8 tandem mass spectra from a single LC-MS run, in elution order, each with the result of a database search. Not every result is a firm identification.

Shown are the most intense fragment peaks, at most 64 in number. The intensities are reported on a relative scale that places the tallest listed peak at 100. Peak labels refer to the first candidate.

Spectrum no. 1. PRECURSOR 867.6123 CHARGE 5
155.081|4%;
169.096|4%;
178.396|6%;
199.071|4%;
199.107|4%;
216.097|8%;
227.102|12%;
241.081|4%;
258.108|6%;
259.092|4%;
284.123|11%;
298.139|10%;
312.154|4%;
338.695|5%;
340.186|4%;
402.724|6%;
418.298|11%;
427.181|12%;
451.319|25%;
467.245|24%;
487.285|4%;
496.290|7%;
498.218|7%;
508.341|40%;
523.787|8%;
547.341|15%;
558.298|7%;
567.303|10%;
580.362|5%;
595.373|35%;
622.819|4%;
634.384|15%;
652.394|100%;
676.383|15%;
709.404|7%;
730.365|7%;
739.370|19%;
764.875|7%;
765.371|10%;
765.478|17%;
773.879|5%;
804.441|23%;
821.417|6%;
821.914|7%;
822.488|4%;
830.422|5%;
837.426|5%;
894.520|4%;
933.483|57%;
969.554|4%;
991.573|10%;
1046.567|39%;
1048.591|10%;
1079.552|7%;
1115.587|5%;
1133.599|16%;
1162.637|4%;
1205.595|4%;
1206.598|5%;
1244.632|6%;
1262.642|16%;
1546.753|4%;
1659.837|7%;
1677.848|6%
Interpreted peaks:
155.081: GP internal
169.096: PA internal
199.107: PE-CO internal
216.097: NT internal
227.102: PE internal
241.081: EE-H2O internal
258.108: EQ internal
259.092: EE internal
284.123: GPE internal
298.139: PAE internal
340.186: PEL internal
418.298: b1
427.181: PAEE internal
451.319: y1
487.285: y7-H2O++
496.290: y7++
498.218: PAEEA internal
508.341: y2
547.341: b2
595.373: y3
634.384: y4-H2O
652.394: y4
676.383: b3
765.478: y5
804.441: b4
894.520: y6
933.483: b5
991.573: y7
1046.567: b6
1048.591: y8
1115.587: b7-H2O
1133.599: b7
1162.637: y9
1244.632: b8-H2O
1262.642: b8
1546.753: b11-H3PO4
1659.837: b12-H3PO4
Call: [+304.2071]-IEEQELSENTS[+79.9663]LPAEEAN[+0.9840]GSLSEEEANGPELGSGK[+304.2071], very low; else [+304.2071]-IEEQELSENTS[+79.9663]LPAEEANGSLSEEEANGPELGSGK[+304.2071] at M+1, very low; else [+304.2071]-IEEQELSENT[+79.9663]SLPAEEANGSLSEEEANGPELGSGK[+304.2071] at M+1, very low; else [+304.2071]-IEEQELSENTSLPAEEANGS[+79.9663]LSEEEANGPELGSGK[+304.2071] at M+1, very low

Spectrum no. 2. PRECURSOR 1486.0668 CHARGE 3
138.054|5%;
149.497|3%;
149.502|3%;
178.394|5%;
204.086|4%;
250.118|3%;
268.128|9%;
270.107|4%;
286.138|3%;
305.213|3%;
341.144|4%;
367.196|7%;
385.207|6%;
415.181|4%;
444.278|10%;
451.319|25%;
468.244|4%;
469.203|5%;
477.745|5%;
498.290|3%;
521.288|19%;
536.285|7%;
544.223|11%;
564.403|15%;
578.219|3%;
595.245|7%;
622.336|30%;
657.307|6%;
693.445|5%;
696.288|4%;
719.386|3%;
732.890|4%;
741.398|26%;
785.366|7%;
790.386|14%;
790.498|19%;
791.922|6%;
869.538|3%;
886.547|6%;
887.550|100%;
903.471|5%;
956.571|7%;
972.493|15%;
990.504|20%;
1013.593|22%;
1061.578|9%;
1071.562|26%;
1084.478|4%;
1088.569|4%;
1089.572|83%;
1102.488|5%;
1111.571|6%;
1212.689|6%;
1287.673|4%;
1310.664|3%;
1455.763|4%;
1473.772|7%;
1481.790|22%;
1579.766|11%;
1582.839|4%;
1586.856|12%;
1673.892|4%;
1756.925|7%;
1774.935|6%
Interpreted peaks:
268.128: PTS-H2O internal
270.107: PGD internal
286.138: PTS internal
305.213: intact tag
341.144: PGDA internal
385.207: SVPT internal
415.181: PSTE internal
444.278: y5++
451.319: y1
468.244: PPSSV internal
469.203: PGDAQ internal
498.290: PTSVI internal
521.288: b2
544.223: PSTEE internal
564.403: y2
622.336: b3
657.307: PSTEEI internal
693.445: y3
719.386: b4
741.398: y12-H3PO4++
790.386: y12++
790.498: y4
791.922: y13-H3PO4++
869.538: y5-H2O
887.550: y5
903.471: b6
956.571: y6-H3PO4
972.493: b7-H2O
990.504: b7
1013.593: y7-H3PO4
1061.578: a8
1071.562: b8-H2O
1089.572: b8
1111.571: y7
1212.689: y9-H3PO4
1287.673: b10
1310.664: y9
1455.763: b12-H2O
1473.772: b12
1481.790: y12-H3PO4
1579.766: y12
1582.839: y13-H3PO4
1586.856: b13
1673.892: b14
1756.925: b15-H2O
1774.935: b15
Call: [+304.2071]-TDTPPSSVPTSVISTPSTEEIQSETPGDAQGS[+79.9663]PPELK[+304.2071] at M+1, very high
Share of listed intensity explained: 88%; Cleavages seen: 19 of 36; Organism: Homo sapiens

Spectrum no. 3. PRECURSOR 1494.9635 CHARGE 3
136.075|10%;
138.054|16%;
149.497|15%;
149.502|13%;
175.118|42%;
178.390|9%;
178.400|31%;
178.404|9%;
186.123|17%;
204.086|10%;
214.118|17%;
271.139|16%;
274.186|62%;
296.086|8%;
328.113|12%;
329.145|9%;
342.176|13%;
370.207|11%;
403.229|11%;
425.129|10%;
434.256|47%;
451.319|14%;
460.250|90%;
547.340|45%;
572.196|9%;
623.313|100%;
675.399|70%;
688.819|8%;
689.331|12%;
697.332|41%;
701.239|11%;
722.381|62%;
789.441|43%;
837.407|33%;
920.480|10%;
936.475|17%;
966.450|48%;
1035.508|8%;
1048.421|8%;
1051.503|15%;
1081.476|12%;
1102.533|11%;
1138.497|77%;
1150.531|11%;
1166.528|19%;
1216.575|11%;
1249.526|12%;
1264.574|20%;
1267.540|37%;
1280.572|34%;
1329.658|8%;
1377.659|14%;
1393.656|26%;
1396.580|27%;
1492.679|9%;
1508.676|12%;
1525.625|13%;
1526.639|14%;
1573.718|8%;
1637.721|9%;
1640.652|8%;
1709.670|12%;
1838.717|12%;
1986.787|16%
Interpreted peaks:
136.075: imm. Y
175.118: y1
186.123: VN-CO internal
214.118: VN internal
271.139: GVN internal
274.186: y2
342.176: NVQ internal
370.207: GVNV internal
403.229: y3
434.256: b1
460.250: y4
547.340: b2
623.313: y5
675.399: b3
722.381: y6
789.441: b4
837.407: y7
936.475: b5
966.450: y8
1051.503: b6
1081.476: y9
1102.533: b7-CH4SO
1138.497: y10
1166.528: b7
1216.575: b8-CH4SO
1249.526: y11-H2O
1267.540: y11
1280.572: b8
1329.658: b9-CH4SO
1393.656: b9
1396.580: y12
1508.676: b10
1525.625: y13
1526.639: y13 13C
1573.718: b11-CH4SO
1637.721: b11
1640.652: y14
1709.670: y15-H3PO4
1838.717: y16-H3PO4
Call: [+304.2071]-EIQNM[+15.9949]DDNIDETYGVNVQFES[+79.9663]DEEEGDEDVYGEVR at M+1, high; else [+304.2071]-EIQNM[+15.9949]DDNIDET[+79.9663]YGVNVQFESDEEEGDEDVYGEVR at M+1, very low
Share of listed intensity explained: 77%; Cleavages seen: 25 of 34; Organism: Homo sapiens

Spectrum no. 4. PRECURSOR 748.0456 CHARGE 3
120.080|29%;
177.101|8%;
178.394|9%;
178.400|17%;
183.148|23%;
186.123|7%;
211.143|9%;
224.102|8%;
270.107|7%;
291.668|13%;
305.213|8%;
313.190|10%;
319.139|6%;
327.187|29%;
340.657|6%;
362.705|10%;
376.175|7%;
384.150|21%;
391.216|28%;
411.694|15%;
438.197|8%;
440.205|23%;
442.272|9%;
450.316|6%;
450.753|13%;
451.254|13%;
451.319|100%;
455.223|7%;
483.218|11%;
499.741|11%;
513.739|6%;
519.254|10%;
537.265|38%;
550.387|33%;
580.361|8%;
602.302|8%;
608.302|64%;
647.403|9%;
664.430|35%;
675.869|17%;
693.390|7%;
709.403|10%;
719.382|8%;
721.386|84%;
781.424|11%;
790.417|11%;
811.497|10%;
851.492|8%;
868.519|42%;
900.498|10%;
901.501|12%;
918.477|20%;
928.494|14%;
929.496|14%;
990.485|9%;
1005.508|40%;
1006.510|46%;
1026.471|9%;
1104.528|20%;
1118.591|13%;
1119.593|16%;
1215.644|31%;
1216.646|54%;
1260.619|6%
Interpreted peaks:
120.080: imm. F
291.668: b3-H3PO4++
305.213: intact tag
327.187: b4-H3PO4++
340.657: b3++
362.705: b5-H3PO4++
376.175: b4++
391.216: b6-H3PO4++
411.694: b5++
440.205: b6++
442.272: b1
513.739: b7++
719.382: y6
790.417: y7
918.477: y9
928.494: b7-H3PO4
929.496: b7-H3PO4 13C
1005.508: y10
1006.510: y10 13C
1026.471: b7
1118.591: y11
1119.593: y11 13C
1215.644: y12
1216.646: y12 13C
Call: [+304.2071]-HAS[+79.9663]AAGFPLSGAASWTLGR at M+1, very high
Share of listed intensity explained: 38%; Cleavages seen: 11 of 18; Organism: Homo sapiens

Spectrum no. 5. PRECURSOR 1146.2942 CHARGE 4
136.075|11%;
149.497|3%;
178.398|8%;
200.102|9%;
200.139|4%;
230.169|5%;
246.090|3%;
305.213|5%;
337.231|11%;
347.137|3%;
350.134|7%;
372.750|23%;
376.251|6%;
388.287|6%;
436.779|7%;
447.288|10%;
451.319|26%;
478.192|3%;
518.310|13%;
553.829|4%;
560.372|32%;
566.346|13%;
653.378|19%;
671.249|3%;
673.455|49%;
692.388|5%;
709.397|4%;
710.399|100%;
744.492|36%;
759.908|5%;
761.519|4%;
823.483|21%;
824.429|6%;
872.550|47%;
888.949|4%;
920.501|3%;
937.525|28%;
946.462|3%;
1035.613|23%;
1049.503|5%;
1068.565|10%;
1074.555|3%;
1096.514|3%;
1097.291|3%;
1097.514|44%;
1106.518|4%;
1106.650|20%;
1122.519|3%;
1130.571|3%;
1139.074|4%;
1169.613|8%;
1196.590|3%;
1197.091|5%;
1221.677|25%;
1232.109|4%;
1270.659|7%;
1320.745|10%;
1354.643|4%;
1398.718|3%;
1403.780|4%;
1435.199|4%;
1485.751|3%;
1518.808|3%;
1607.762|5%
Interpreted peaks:
136.075: imm. Y
200.102: AQ internal
246.090: MN internal
305.213: intact tag
347.137: TMN internal
350.134: YAD internal
376.251: b1
447.288: b2
451.319: y1
478.192: QYAD internal
560.372: b3
566.346: y2
653.378: y3
673.455: b4
692.388: y4-H2O
710.399: y4
744.492: b5
823.483: y5
872.550: b6
920.501: y6-NH3
937.525: y6
1035.613: b7
1068.565: y7
1074.555: y15++
1106.650: b8
1130.571: y16-NH3++
1139.074: y16++
1169.613: y8
1196.590: y17++
1197.091: y17++ 13C
1221.677: b9
1232.109: y18++
1270.659: y9
1320.745: b10
1398.718: y11
1403.780: b11-H3PO4
1485.751: y12
1518.808: b12-H3PO4
Call: [+304.2071]-AALLAQYADVT[+79.9663]DEEDEADEK[+304.2071]DDSGATTMNIGSDK[+304.2071] at M+1, very high
Share of listed intensity explained: 75%; Cleavages seen: 25 of 33; Organism: Homo sapiens

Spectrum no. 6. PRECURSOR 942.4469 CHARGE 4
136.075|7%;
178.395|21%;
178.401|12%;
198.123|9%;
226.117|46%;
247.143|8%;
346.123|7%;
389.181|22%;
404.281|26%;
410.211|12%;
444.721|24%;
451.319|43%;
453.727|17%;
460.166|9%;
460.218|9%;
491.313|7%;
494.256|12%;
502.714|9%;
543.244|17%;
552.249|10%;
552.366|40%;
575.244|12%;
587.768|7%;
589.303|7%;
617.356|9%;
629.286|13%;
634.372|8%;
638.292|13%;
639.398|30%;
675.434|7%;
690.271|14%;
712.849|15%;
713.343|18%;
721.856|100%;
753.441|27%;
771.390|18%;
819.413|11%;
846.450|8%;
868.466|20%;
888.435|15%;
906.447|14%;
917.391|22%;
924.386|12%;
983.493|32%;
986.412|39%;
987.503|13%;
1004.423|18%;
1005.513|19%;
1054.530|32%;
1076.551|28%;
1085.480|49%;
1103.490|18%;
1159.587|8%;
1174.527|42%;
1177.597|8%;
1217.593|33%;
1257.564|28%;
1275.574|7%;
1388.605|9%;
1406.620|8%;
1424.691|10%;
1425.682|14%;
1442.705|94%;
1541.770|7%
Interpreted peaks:
136.075: imm. Y
198.123: PQ-CO internal
226.117: PQ internal
247.143: FV internal
346.123: SEE internal
389.181: PQY internal
404.281: b1
451.319: y1
460.166: NSEE internal
460.218: PQYA internal
491.313: b2
552.366: y2
575.244: PQYAD internal
617.356: b4-H3PO4
639.398: y3
690.271: PQYADD internal
712.849: y10-H2O++
713.343: y10-NH3++
721.856: y10++
753.441: y4
771.390: y11++
819.413: b6-H3PO4
868.466: y5
906.447: b7-H3PO4
917.391: b6
983.493: y6
986.412: b7-H2O
1004.423: b7
1005.513: b8-H3PO4
1054.530: y7
1076.551: b9-H3PO4
1085.480: b8-H2O
1103.490: b8
1174.527: b9
1177.597: b10-H3PO4
1217.593: y8
1257.564: b10-H2O
1275.574: b10
1388.605: b11-H2O
1406.620: b11
1424.691: y10-H2O
1425.682: y10-NH3
1442.705: y10
1541.770: y11
Call: [+304.2071]-VSGS[+79.9663]SDSVATMNSEEFVLVPQYADDNSTK[+304.2071] at M+1, moderate; else [+304.2071]-VSGSS[+79.9663]DSVATMNSEEFVLVPQYADDNSTK[+304.2071] at M+1, very low
Organism: Homo sapiens

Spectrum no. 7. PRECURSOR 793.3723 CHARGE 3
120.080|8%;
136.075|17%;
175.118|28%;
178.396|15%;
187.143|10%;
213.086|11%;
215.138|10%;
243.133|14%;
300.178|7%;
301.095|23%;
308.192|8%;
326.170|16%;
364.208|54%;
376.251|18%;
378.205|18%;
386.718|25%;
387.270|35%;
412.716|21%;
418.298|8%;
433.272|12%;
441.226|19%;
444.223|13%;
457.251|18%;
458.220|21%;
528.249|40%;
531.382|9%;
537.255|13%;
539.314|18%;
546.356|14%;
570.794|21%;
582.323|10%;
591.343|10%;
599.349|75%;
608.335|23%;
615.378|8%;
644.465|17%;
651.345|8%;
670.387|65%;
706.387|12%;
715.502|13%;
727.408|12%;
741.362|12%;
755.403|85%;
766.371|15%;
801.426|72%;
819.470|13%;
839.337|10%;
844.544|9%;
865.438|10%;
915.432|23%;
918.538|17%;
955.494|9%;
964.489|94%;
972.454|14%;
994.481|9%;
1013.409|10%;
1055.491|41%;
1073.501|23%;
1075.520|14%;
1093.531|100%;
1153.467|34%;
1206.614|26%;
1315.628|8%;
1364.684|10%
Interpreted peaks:
120.080: imm. F
136.075: imm. Y
175.118: y1
187.143: TI-CO internal
213.086: PD internal
215.138: TI internal
243.133: IE internal
300.178: y5++
326.170: PDI internal
376.251: b1
387.270: y3
539.314: b2
582.323: y5-NH3
599.349: y5
608.335: b3-H3PO4
670.387: y6
755.403: b4-H3PO4
801.426: y7
915.432: b5-H3PO4
964.489: y8
972.454: b6-H3PO4
1013.409: b5
1073.501: b7-H3PO4
1075.520: y9-H2O
1093.531: y9
1153.467: b7-H2O
1206.614: y10
1315.628: b9-H3PO4
1364.684: y12
Call: [+304.2071]-AYS[+79.9663]FC[+57.0215]GTIEYMAPDIVR at M+1, very high
Share of listed intensity explained: 60%; Cleavages seen: 11 of 16; Organism: Homo sapiens

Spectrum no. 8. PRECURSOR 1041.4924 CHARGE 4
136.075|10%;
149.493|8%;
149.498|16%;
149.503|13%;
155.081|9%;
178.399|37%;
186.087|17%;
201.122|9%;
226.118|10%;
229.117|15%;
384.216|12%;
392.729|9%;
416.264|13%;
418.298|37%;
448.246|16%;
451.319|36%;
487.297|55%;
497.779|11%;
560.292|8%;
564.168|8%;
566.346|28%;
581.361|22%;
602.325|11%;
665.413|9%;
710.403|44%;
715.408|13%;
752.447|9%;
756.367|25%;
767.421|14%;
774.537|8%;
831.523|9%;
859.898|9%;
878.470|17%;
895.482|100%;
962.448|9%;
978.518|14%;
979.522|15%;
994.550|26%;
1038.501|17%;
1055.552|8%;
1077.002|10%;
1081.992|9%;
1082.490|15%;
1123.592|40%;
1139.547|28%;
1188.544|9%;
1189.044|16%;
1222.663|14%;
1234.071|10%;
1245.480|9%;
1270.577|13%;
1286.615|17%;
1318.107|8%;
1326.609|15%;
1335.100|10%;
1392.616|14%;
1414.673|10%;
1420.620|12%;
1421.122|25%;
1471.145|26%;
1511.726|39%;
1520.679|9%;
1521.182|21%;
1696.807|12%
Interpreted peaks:
136.075: imm. Y
155.081: PG internal
186.087: GQ internal
201.122: VT internal
226.118: QP internal
229.117: VE internal
416.264: y4
418.298: b1
487.297: y5
581.361: b2
602.325: y6
710.403: b3
715.408: y7
756.367: y14++
767.421: b4
878.470: y8
895.482: b5
994.550: b6
1038.501: y9
1081.992: y20++
1082.490: y20++ 13C
1123.592: b7
1139.547: y10
1188.544: y22++
1189.044: y22++ 13C
1222.663: b8
1286.615: y11
1414.673: y13
1420.620: y26++
1421.122: y26++ 13C
1471.145: y27++
1511.726: y14
1520.679: y28++
1521.182: y28++ 13C
1696.807: y16
Call: [+304.2071]-IYEGQVEVTGDEYNVESIDGQPGAFTC[+57.0215]YLDAGLAR with a sodium ion in place of a proton (+21.982 Da); the site is not settled, high
Organism: Homo sapiens

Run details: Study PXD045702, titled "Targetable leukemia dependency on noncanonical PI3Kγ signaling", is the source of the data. Organism: Homo sapiens. Conditions of this sample: extract: phosphopeptide enrichment (Fe-NTA). The sample was digested using trypsin. Fragmentation by HCD; spectra measured on Orbitrap Fusion Lumos.